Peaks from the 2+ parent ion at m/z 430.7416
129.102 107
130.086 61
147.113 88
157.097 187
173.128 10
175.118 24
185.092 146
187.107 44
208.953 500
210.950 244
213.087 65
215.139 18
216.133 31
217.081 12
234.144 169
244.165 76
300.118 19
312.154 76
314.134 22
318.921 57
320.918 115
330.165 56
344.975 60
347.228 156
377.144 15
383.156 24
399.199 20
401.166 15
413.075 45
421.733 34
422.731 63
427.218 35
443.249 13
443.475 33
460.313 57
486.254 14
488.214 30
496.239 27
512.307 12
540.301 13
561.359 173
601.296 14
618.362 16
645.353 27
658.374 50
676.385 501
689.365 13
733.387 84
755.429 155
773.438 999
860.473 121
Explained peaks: y1 +K = 147.11 | y2 +S = 234.14 | y3 +L = 347.23 | y4 +I = 460.31 | y5 +T = 561.36 | y6 +D = 676.39 | y7 +P = 773.44 | b2 +SP = 185.09 | b3 +D = 300.12 | b4 +T = 401.17 | y1-H2O = 129.10 | y1-NH3 = 130.09 | y2-H2O = 216.13 | y6-H2O = 658.37 | y7-H2O = 755.43 | b4-H2O = 383.16 | b5-H2O = 496.24 | a2 = 157.10 | precursor-H2O 2+ = 421.73 | precursor = 860.47 | int. PD = 213.09 | int. TI = 215.14 | int. DT = 217.08 | int. DTI-H2O = 312.15 | int. PDT = 314.13 | int. DTI = 330.17 | int. PDTI = 427.22 | int. DTIL = 443.25 | int. PDTIL = 540.30
Likeliest peptide: SPDTILSK (prob. 0.99)
Formula: C37H65N9O14
Calculated mass: 859.4651 Da
Precursor error: +4.1 ppm
Bond coverage: 7 of 7
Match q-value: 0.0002
Measured neutral mass: 859.469 Da
Residues the ladder does not order: none

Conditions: The sample comes from Arabidopsis thaliana. Sample conditions: strain: Col-0; extract: anti-YFP co-immunoprecipitate. Protein digestion was performed with trypsin. Instrument of acquisition: Q Exactive. Peaks come from MaxQuant's processed lists, in which most multiply charged fragments are given as 1+.